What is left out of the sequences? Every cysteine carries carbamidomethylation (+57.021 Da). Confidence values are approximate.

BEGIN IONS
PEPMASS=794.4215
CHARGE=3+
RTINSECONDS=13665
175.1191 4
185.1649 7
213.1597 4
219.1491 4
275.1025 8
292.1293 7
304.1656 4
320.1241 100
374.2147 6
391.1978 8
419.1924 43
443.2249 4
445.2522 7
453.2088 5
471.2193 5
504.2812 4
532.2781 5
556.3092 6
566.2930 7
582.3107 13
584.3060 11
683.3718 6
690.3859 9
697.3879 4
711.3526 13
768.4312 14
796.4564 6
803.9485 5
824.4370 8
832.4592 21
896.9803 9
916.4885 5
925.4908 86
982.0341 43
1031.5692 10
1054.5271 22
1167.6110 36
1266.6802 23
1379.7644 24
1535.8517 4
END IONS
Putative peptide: DGFVIGEGAGVLVLETLEHAQAR (99%)
PTMs: none
Elemental formula: C105H169N29O34
Calculated monoisotopic mass: 2380.2387 Da
Precursor mass error: +1.7 ppm
Explained intensity: 91%
Cleavages seen: 18 of 22
Observed mass: 2380.243 Da
Residues the ladder does not order: D1-F3, G10-V11, Q21-A22
Fragment annotation:
mz,ion
320.1241,b3
925.4908,y8
419.1924,b4
982.0341,y19++
1167.6110,y10
1379.7644,y12
1266.6802,y11
1054.5271,y9
832.4592,y16++
768.4312,y14++
711.3526,y6
582.3107,y5
584.3060,y10++
1031.5692,y20++
896.9803,y17++
690.3859,y12++
824.4370,y7
391.1978,a4
445.2522,y4
292.1293,a3
185.1649,int VI-CO
374.2147,y3
532.2781,b5
803.9485,y15++
916.4885,y18-H2O++
504.2812,a5
1535.8517,y14
213.1597,int VI
175.1191,y1
304.1656,int GFV

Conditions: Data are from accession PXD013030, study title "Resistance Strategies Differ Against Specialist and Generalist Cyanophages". Sample details: organism: Synechococcus; treatment: cyanophage infection. The protease used was trypsin. Setup: Q Exactive, HCD.